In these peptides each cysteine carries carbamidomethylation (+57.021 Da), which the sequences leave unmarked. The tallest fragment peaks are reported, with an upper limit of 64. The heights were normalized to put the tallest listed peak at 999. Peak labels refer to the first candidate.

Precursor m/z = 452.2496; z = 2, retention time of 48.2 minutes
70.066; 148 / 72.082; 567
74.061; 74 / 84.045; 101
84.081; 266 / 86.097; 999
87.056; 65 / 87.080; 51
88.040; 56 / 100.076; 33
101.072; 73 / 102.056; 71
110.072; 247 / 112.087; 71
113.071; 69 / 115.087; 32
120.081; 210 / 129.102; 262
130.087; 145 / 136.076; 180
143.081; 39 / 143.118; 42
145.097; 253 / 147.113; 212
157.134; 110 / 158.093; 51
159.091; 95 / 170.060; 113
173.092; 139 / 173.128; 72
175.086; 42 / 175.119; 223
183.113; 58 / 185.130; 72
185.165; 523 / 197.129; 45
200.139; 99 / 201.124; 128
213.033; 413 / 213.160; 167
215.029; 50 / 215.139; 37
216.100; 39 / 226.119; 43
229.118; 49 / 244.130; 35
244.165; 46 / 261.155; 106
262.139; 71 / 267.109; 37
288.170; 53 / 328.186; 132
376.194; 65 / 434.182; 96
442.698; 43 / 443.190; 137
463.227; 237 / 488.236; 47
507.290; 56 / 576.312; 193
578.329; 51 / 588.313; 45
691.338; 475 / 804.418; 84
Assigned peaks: y(1) 175.119, y(4) 376.194, y(5) 463.227, y(6) 576.312, y(7) 691.338, y(8) 804.418, b(2) 213.160, b(3) 328.186, y(1)-17 158.093, a(2) 185.165, internal IS-28 173.128, internal IS-18 183.113, internal IS 201.124, internal LD 229.118, immonium V 72.082, immonium L/I 86.097, immonium D 88.040, immonium R-17 112.087
Top candidate: VLDISSGGR [99%]
Molecular formula: C37H66N12O14
Monoisotopic mass: 902.4821 Da
Matched intensity: 47%
Protein's organism: Caenorhabditis elegans
Neutral mass: 902.485 Da

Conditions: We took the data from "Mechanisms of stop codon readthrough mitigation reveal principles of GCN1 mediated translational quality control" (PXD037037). Species listed for the study: Caenorhabditis elegans and Homo sapiens. Proteins were proteolysed with trypsin. Instrument used: Q Exactive HF. Fragmentation used: HCD.